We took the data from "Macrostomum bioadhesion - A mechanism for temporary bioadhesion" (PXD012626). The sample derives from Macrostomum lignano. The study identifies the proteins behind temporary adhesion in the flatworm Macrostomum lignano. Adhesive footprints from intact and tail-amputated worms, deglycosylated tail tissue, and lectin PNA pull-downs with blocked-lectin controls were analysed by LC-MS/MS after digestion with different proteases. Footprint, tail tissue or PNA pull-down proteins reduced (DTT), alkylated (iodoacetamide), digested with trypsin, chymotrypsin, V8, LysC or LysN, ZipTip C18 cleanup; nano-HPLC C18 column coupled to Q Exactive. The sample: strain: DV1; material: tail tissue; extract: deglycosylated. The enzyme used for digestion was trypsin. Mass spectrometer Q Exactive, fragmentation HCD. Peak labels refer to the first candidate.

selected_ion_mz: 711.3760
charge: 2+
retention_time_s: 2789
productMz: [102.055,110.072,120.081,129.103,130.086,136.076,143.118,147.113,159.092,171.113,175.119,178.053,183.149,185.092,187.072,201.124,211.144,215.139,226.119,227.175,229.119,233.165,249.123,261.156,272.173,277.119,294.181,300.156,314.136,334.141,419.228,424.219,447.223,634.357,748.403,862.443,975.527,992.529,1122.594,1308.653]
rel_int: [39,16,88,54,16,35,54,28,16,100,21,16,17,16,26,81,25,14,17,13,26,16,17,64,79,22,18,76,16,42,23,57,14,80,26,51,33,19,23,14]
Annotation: 147.113 y_1 | 261.156 y_2 | 424.219 y_3 | 634.357 y_5 | 748.403 y_6 | 862.443 y_7 | 975.527 y_8 | 1122.594 y_9 | 1308.653 y_11 | 171.113 b_2 | 300.156 b_3 | 447.223 b_4 | 129.103 y_1-H2O | 130.086 y_1-NH3 | 143.118 a_2 | 419.228 a_4 | 183.149 internal-PL-CO | 187.072 internal-GE | 211.144 internal-PL | 249.123 internal-EF-CO | 277.119 internal-EF | 334.141 internal-GEF | 102.055 Imm-E | 120.081 Imm-F | 136.076 Imm-Y
Peptide call: LGEFLNNPLYNK
ID confidence: near certain, 99%
Molecular formula: C66H100N16O19
Theoretical neutral mass: 1420.7351 Da
Cleavages seen: 10 of 11
Order not shown by the fragments: P8-L9